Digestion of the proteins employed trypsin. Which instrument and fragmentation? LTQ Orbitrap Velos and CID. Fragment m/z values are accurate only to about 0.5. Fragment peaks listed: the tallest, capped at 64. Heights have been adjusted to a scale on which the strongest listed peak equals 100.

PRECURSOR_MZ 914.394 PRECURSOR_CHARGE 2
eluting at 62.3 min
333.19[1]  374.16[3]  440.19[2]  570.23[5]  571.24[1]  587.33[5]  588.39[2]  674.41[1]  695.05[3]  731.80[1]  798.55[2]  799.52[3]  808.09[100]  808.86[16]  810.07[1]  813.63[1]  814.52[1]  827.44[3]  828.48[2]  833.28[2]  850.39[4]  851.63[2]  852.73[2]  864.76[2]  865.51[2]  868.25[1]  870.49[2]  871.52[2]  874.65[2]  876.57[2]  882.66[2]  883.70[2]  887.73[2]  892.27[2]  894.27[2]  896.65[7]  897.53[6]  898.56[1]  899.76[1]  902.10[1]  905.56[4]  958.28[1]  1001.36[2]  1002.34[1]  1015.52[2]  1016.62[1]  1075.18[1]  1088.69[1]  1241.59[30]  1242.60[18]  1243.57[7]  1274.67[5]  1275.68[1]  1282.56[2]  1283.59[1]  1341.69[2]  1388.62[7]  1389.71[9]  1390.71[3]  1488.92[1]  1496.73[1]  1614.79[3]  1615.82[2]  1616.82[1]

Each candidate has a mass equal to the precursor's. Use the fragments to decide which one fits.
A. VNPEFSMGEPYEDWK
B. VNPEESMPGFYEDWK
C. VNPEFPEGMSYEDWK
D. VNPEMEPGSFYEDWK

C; VNPEFPEGMSYEDWK. b and y ions with a match: 11 for A, 9 for B, 16 for C and 10 for D.

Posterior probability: 99%
Peaks accounted for:
ion	m/z
y6	827.44
y8 +GM	1015.52
y10 +PE	1241.59
y11 +F	1388.62
y11^2	695.05
y13 +PE	1614.79
y13^2	808.09
b5	587.33
b8 +PEG	870.49
b9 +M	1001.36
b5-NH3	570.23
p-H2O^2	905.56
b5-NH3 iso1	571.24
b5 iso1	588.39
y6 iso1	828.48
b8 iso1	871.52
b9 iso1	1002.34
y8 iso1	1016.62
y10 iso1	1242.60
y13 iso1	1615.82